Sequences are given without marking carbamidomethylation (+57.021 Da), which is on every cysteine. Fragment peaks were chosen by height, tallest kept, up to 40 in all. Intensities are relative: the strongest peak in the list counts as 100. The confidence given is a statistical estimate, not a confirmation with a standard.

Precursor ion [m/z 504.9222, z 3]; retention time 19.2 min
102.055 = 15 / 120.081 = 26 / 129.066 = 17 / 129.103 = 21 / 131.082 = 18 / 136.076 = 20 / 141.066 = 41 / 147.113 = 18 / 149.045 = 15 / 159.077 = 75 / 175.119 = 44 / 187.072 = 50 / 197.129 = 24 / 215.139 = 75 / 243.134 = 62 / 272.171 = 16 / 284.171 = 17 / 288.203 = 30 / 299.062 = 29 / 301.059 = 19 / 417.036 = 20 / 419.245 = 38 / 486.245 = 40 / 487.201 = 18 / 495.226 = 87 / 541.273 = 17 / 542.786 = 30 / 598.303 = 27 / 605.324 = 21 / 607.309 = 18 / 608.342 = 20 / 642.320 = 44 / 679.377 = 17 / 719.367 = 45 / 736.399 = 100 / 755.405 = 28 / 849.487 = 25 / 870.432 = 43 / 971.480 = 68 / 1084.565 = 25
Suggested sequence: GELEITDLTEQHK (0.99)
Chemical formula: C64H105N17O25 | Bonds covered: 10 of 12 | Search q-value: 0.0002 | Protein match: SohB protein, peptidase U7 family (VC_1060, Q9KT45) | Protein positions: 43-55 | Protein's organism: Vibrio cholerae | Residues the ladder does not order: G1-E2, E10-Q11
Interpreted peaks: immonium E (102.055), y1-H2O (129.103), y1 (147.113), a2 (159.077), b2 (187.072), internal-IT-H2O (197.129), internal-IT (215.139), internal-EL (243.134), y2 (284.171), y8²⁺ (486.245), y4 (541.273), y9²⁺ (542.786), y10-H2O²⁺ (598.303), y10²⁺ (607.309), y5 (642.320), y12-H2O²⁺ (719.367), y6 (755.405), y7 (870.432), y8 (971.480), y9 (1084.565)

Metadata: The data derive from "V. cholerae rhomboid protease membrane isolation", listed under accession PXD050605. The origin of the sample is Vibrio cholerae O1 biovar El Tor str. N16961. Cells lysed by French Press, membranes pelleted by ultracentrifugation, SDS-PAGE gel cut into 10 bands, in-gel trypsin digestion, nanoLC-MS/MS on Orbitrap Fusion Lumos, data-dependent acquisition. Cleaved with trypsin. The mass spectrometer used for acquisition was Orbitrap Fusion Lumos.